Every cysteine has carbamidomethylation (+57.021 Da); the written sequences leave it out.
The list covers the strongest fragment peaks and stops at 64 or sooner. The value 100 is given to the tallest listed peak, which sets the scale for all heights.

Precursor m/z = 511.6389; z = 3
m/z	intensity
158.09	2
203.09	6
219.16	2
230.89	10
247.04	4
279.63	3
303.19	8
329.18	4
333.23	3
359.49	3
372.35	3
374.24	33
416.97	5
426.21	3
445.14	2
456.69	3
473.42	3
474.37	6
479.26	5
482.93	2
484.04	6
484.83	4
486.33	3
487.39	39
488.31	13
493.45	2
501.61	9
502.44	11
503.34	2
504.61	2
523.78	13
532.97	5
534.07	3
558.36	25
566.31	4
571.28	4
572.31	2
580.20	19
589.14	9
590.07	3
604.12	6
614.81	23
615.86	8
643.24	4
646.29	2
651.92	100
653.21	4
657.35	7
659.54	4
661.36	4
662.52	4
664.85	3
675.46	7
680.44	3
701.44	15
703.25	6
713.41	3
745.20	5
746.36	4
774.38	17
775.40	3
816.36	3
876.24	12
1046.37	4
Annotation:
y2+	303.19
y3+	374.24
y4+	487.39
y5+	558.36
y6+	657.35
y12++	651.92
y13++	701.44
b2+	230.89
b7+	713.41
b8+	876.24
b10++	523.78
a2+	203.09
y10++ or b11++	580.20
y11-H2O++ or y11-NH3++	614.81
ID: MVGSKPLYVALAQR
Probability: 0.99
Modifications: none
Mass error: +26.3 ppm
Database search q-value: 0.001
Precursor neutral mass: 1531.895 Da
Order not shown by the fragments: G3-L7, Q13-R14

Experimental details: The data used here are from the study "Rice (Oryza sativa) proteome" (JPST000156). Sample origin: Oryza sativa. The protease used was trypsin. Measurements were performed with LTQ Orbitrap as the instrument. MS2 resolution: low (0.5 m/z tolerance).